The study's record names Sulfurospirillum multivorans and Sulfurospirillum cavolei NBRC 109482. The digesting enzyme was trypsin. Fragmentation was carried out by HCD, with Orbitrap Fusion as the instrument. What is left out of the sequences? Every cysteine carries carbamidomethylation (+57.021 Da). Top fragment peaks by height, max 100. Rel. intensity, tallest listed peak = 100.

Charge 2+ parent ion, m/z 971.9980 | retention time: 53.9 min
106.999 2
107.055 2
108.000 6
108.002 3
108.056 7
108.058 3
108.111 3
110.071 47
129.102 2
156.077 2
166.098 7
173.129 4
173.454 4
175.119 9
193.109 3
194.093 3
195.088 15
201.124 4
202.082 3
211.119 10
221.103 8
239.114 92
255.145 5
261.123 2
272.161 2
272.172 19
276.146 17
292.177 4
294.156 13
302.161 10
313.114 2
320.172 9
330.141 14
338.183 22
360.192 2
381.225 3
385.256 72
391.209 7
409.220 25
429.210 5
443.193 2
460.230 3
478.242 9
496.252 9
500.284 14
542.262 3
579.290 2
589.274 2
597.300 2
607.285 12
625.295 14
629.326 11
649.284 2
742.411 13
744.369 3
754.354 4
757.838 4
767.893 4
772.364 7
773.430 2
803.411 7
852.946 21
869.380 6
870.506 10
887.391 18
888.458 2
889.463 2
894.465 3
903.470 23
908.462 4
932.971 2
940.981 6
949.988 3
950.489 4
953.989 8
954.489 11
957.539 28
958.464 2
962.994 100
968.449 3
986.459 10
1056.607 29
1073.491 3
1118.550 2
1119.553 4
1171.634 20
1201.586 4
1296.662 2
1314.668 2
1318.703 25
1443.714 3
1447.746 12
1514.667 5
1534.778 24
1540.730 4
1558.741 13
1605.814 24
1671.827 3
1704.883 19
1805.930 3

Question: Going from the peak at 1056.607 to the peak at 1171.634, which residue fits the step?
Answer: Gap of 115.027 observed, consistent with residue mass 115.027 for aspartate (D).

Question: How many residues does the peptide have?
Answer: 17 residues in total.

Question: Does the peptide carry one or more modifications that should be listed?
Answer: No reportable modification.

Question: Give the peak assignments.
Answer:
m/z 110.07: Imm-H
m/z 173.13: int(TV-CO)
m/z 175.12: y1
m/z 201.12: int(TV)
m/z 211.12: a2
m/z 221.10: b2-H2O
m/z 239.11: b2
m/z 255.15: y2-NH3
m/z 272.16: int(TVA)
m/z 272.17: y2
m/z 320.17: b3-H2O
m/z 338.18: b3
m/z 381.23: a4
m/z 385.26: y3
m/z 391.21: b4-H2O
m/z 409.22: b4
m/z 478.24: b5-H2O
m/z 496.25: b5
m/z 500.28: y4
m/z 597.30: a6
m/z 607.29: b6-H2O
m/z 625.30: b6
m/z 629.33: y5
m/z 742.41: y6
m/z 744.37: a7
m/z 754.35: b7-H2O
m/z 767.89: y13 2+
m/z 772.36: b7
m/z 803.41: y14 2+
m/z 852.95: y15 2+
m/z 869.38: b8-H2O
m/z 870.51: y7
m/z 887.39: b8
m/z 894.47: y16-H2O 2+
m/z 903.47: y16 2+
m/z 957.54: y8
m/z 958.46: a9
m/z 962.99: parent-H2O 2+
m/z 968.45: b9-H2O
m/z 986.46: b9
m/z 1056.61: y9
m/z 1073.49: b10
m/z 1171.63: y10
m/z 1201.59: b11
m/z 1296.66: b12-H2O
m/z 1314.67: b12
m/z 1318.70: y11
m/z 1443.71: b13
m/z 1447.75: y12
m/z 1534.78: y13
m/z 1540.73: b14-H2O
m/z 1558.74: b14
m/z 1605.81: y14
m/z 1671.83: b15
m/z 1704.88: y15
m/z 1805.93: y16

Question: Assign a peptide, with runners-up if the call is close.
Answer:
* HTVASEFDVSKLEDLPR (0.99)

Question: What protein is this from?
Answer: L-asparagine amidohydrolase (ansA, A0AA86AQI4, Sulfurospirillum multivorans), residues 219 to 235.